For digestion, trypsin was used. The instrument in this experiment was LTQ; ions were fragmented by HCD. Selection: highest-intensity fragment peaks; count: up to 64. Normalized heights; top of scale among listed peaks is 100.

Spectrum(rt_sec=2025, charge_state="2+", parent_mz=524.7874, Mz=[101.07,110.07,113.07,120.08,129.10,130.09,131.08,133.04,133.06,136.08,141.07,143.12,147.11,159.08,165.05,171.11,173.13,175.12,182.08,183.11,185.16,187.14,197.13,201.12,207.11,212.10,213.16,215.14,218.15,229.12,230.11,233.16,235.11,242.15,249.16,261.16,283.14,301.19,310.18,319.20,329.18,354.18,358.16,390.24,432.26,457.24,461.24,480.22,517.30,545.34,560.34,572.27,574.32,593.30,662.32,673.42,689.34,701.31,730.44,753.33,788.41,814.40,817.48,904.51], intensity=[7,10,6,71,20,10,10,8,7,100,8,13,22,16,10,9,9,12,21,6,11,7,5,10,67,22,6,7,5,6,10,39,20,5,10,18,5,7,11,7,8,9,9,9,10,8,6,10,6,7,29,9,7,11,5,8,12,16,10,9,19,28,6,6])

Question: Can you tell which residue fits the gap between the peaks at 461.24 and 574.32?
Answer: The spacing comes out at 113.08. That corresponds to leucine or isoleucine (L/I), residue mass 113.08.

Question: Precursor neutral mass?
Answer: The value is 1047.560 Da, the product of (m/z − 1.00728) and 2.

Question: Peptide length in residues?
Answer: The peptide has 9 residues.

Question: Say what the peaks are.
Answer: 147.11 y1 +K, 461.24 y4 +ANE, 574.32 y5 +I, 689.34 y6 +D, 788.41 y7 +V, 261.16 b2 +FL, 129.10 y1-H2O, 130.09 y1-NH3, 457.24 b4-H2O, 233.16 a2, 120.08 immonium F

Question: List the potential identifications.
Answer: FLVDIANEK, 99%

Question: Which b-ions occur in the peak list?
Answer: b2.